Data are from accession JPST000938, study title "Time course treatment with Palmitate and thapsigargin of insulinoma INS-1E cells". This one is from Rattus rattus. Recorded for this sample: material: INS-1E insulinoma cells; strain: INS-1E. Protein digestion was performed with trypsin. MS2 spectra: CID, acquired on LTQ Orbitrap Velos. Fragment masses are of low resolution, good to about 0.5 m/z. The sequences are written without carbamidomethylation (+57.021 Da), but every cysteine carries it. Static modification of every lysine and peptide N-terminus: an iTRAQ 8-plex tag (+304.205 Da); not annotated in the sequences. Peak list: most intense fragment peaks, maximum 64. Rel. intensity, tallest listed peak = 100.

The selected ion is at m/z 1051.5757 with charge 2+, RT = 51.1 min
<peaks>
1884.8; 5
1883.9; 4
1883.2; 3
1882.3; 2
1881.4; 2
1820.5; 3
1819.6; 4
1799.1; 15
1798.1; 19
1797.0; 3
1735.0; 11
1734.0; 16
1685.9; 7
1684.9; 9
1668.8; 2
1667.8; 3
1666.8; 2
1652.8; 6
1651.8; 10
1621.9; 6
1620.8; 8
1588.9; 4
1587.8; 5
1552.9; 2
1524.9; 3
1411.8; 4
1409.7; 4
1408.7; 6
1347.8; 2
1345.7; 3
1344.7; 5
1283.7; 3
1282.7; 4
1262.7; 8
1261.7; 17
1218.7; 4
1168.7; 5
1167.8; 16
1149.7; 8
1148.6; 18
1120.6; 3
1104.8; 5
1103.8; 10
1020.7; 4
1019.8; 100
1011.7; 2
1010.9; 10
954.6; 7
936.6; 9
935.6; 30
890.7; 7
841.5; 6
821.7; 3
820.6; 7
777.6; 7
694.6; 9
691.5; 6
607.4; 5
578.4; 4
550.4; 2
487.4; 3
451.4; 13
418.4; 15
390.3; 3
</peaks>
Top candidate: ICLEDNVLM[+15.9949]SGVK
Estimated confidence: very strong
Mods: oxidation on M9; Formula: C76[13C]14H156N22[15N]2O28S2; Bond coverage: 11 of 12; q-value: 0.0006; Source protein: Protein FAM3C (Fam3c, Q810F4); Observed mass: 2101.137 Da; Residues the ladder does not order: N6-V7
Fragment ions:
<peaks>
1884.8; 5 <unknown>
1883.9; 4 <unknown>
1883.2; 3 <unknown>
1882.3; 2 <unknown>
1881.4; 2 <unknown>
1820.5; 3 <unknown>
1819.6; 4 <unknown>
1799.1; 15 <unknown>
1798.1; 19 <unknown>
1797.0; 3 <unknown>
1735.0; 11 <unknown>
1734.0; 16 <unknown>
1685.9; 7 <y12 isotope>
1684.9; 9 <y12>
1668.8; 2 <y12-NH3 isotope>
1667.8; 3 <y12-NH3>
1666.8; 2 <y12-H2O>
1652.8; 6 <b12 isotope>
1651.8; 10 <b12>
1621.9; 6 <unknown>
1620.8; 8 <unknown>
1588.9; 4 <unknown>
1587.8; 5 <unknown>
1552.9; 2 <b11>
1524.9; 3 <y11>
1411.8; 4 <y10>
1409.7; 4 <b9 isotope>
1408.7; 6 <b9>
1347.8; 2 <unknown>
1345.7; 3 <unknown>
1344.7; 5 <unknown>
1283.7; 3 <y9 isotope>
1282.7; 4 <y9>
1262.7; 8 <b8 isotope>
1261.7; 17 <b8>
1218.7; 4 <unknown>
1168.7; 5 <y8 isotope>
1167.8; 16 <y8>
1149.7; 8 <unknown>
1148.6; 18 <b7>
1120.6; 3 <a7>
1104.8; 5 <unknown>
1103.8; 10 <unknown>
1020.7; 4 <unknown>
1019.8; 100 <unknown>
1011.7; 2 <unknown>
1010.9; 10 <unknown>
954.6; 7 <y6>
936.6; 9 <unknown>
935.6; 30 <b5>
890.7; 7 <unknown>
841.5; 6 <y5>
821.7; 3 <b4 isotope>
820.6; 7 <b4>
777.6; 7 <unknown>
694.6; 9 <y4>
691.5; 6 <b3>
607.4; 5 <y3>
578.4; 4 <b2>
550.4; 2 <unknown>
487.4; 3 <unknown>
451.4; 13 <y1>
418.4; 15 <b1>
390.3; 3 <a1>
</peaks>